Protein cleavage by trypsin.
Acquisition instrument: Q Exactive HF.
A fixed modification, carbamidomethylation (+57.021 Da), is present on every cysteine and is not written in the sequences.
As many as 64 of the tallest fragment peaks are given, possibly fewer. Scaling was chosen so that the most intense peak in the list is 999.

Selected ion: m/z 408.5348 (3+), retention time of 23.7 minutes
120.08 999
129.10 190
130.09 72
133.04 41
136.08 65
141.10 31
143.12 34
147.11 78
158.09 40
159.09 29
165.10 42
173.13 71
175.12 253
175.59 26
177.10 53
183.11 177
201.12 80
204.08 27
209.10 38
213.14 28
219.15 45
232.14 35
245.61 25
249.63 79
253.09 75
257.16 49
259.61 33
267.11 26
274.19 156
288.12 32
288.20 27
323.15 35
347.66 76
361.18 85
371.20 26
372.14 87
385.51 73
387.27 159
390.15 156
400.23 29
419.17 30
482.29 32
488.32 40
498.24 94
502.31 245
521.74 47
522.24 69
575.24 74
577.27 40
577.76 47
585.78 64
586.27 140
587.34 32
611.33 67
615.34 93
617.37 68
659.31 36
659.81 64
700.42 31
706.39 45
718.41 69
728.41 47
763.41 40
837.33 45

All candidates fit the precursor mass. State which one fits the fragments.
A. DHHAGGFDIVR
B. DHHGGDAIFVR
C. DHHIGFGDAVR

Chosen: A (DHHAGGFDIVR).

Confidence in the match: 99%
Explained peaks:
m/z 120.08: imm(F)
m/z 158.09: y1-NH3
m/z 175.12: y1
m/z 209.10: int. HA
m/z 253.09: b2
m/z 257.16: y2-NH3
m/z 259.61: b5²⁺
m/z 274.19: y2
m/z 288.12: b6²⁺
m/z 323.15: int. HAGG
m/z 372.14: b3-H2O
m/z 387.27: y3
m/z 390.15: b3
m/z 419.17: b8²⁺
m/z 502.31: y4
m/z 575.24: b6
m/z 706.39: y6
m/z 763.41: y7
m/z 837.33: b8